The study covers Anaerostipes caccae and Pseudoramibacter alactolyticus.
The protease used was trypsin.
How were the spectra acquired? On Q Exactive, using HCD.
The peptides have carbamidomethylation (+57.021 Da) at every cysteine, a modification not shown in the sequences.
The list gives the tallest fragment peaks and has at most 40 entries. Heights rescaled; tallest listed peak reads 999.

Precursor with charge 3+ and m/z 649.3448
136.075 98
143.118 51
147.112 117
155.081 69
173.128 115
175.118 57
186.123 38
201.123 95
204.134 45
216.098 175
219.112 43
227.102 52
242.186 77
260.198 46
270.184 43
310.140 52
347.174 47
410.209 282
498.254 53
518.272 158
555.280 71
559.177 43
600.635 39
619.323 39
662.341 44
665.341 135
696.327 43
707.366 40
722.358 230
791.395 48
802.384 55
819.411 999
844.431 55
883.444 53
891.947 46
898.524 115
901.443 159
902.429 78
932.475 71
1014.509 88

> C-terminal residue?
Arginine, symbol R.

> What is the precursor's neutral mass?
In daltons, 1945.013, from (m/z − 1.00728) × 3.

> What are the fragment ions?
175.118 [y1 +R], 518.272 [y5], 665.341 [y6 +F], 722.358 [y7 +G], 819.411 [y8 +P], 410.209 [y8^2+], 219.112 [b2 +FA], 347.174 [b3 +Q], 844.431 [b8], 901.443 [b9 +G], 1014.509 [b10 +I], 802.384 [y8-NH3], 883.444 [b9-H2O], 155.081 [internal-PG], 216.098 [internal-GGT], 227.102 [internal-PE], 498.254 [internal-PETGL], 555.280 [internal-PETGLG]

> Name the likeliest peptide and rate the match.
FAQPETGLGILPGFGGTQR
Reliability: 99%

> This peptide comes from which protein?
short-chain-enoyl-CoA hydratase (crt, B0MIP1, Anaerostipes caccae), residues 138 to 156.

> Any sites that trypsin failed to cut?
No, none.